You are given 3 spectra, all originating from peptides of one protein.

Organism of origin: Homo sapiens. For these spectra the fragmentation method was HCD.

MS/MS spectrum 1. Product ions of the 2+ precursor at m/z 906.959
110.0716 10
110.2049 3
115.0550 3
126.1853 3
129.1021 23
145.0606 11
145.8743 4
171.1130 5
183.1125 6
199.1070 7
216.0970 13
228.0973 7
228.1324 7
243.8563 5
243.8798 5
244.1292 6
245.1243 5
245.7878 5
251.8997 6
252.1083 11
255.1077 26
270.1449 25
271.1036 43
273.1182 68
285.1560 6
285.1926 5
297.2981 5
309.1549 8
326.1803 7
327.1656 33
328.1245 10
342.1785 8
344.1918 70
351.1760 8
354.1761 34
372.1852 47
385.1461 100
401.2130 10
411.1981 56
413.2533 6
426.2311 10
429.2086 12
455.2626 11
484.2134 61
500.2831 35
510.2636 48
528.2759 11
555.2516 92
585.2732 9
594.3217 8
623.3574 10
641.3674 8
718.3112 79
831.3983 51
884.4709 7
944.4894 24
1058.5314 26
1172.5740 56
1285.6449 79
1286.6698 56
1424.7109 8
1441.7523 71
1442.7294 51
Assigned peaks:
  271.1036 y2 +HD
  328.1245 y3 +G
  385.1461 y4 +G
  484.2134 y5 +V
  555.2516 y6 +A
  718.3112 y7 +Y
  831.3983 y8 +L
  944.4894 y9 +L
  1058.5314 y10 +N
  1172.5740 y11 +N
  1285.6449 y12 +L
  1441.7523 y14 +GV
  145.0606 b2 +SG
  216.0970 b3 +A
  273.1182 b4 +G
  372.1852 b5 +V
  429.2086 b6 +G
  528.2759 b7 +V
  641.3674 b8 +L
  1424.7109 y14-NH3
  255.1077 b4-H2O
  354.1761 b5-H2O
  411.1981 b6-H2O
  510.2636 b7-H2O
  623.3574 b8-H2O
  245.1243 a4
  344.1918 a5
  401.2130 a6
  500.2831 a7
  171.1130 int. AV
  228.1324 int. LN
  252.1083 int. GGH
  285.1560 int. GAGV
  342.1785 int. LNN
  351.1760 int. VGGH
  455.2626 int. LNNL
  110.0716 Imm-H
Peptide call: SGAGVGVLNNLLYAVGGHD - fairly high

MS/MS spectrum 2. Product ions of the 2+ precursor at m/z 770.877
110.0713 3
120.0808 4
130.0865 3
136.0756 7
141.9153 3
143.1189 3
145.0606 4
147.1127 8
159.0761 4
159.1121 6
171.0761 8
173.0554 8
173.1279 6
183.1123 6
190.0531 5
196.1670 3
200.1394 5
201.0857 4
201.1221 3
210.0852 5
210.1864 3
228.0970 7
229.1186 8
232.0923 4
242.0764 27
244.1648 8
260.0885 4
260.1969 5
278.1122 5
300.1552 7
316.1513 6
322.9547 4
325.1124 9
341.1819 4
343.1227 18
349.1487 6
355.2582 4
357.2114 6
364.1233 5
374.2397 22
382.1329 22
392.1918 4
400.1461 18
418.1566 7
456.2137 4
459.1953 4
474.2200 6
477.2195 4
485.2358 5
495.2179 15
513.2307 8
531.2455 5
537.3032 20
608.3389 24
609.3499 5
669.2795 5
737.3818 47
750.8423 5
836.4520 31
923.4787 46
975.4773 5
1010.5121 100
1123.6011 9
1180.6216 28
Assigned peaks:
  147.1127 y1 +K
  260.1969 y2 +I
  374.2397 y3 +N
  537.3032 y4 +Y
  608.3389 y5 +A
  737.3818 y6 +E
  836.4520 y7 +V
  923.4787 y8 +S
  1010.5121 y9 +S
  1123.6011 y10 +L
  1180.6216 y11 +G
  173.0554 b2 +DG
  260.0885 b3 +S
  418.1566 b5 +TG
  531.2455 b6 +L
  130.0865 y1-NH3
  357.2114 y3-NH3
  242.0764 b3-H2O
  343.1227 b4-H2O
  400.1461 b5-H2O
  513.2307 b6-H2O
  145.0606 a2
  232.0923 a3
  159.0761 int. TG
  173.1279 int. LS-CO
  183.1123 int. LS-H2O
  201.0857 int. EA
  201.1221 int. LS
  229.1186 int. VE
  278.1122 int. YN
  300.1552 int. VEA
  316.1513 int. SVE
  349.1487 int. AYN
  136.0756 Imm-Y
Peptide call: DGSTGLSSVEAYNIK - high

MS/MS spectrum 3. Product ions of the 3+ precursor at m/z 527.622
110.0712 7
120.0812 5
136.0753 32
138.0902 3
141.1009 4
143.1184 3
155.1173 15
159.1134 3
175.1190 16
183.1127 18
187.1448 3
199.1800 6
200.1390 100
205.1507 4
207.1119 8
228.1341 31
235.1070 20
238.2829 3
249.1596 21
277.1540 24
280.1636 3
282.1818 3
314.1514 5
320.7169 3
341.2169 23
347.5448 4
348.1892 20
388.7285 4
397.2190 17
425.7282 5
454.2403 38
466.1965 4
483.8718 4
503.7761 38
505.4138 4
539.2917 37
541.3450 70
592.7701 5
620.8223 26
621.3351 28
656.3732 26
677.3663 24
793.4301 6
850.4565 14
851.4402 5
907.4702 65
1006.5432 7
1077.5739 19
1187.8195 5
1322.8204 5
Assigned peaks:
  175.1190 y1 +R
  541.3450 y5
  656.3732 y6 +D
  793.4301 y7 +H
  397.2190 y7++
  850.4565 y8 +G
  425.7282 y8++
  907.4702 y9 +G
  454.2403 y9++
  1006.5432 y10 +V
  503.7761 y10++
  1077.5739 y11 +A
  539.2917 y11++
  620.8223 y12++ +Y
  677.3663 y13++ +L
  228.1341 b2 +NL
  341.2169 b3 +L
  200.1390 a2
  207.1119 int. YA-CO
  235.1070 int. YA
  249.1596 int. LY-CO
  277.1540 int. LY
  348.1892 int. LYA
  110.0712 Imm-H
  136.0753 Imm-Y
Peptide call: NLLYAVGGHDGPLVR - high

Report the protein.
Kelch-like protein 2 (KLHL2, O95198).

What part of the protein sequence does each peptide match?
DGSTGLSSVEAYNIK (409-423), SGAGVGVLNNLLYAVGGHD (487-505), NLLYAVGGHDGPLVR (496-510).

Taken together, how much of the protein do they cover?
7% of the protein: 39 of 593 residues.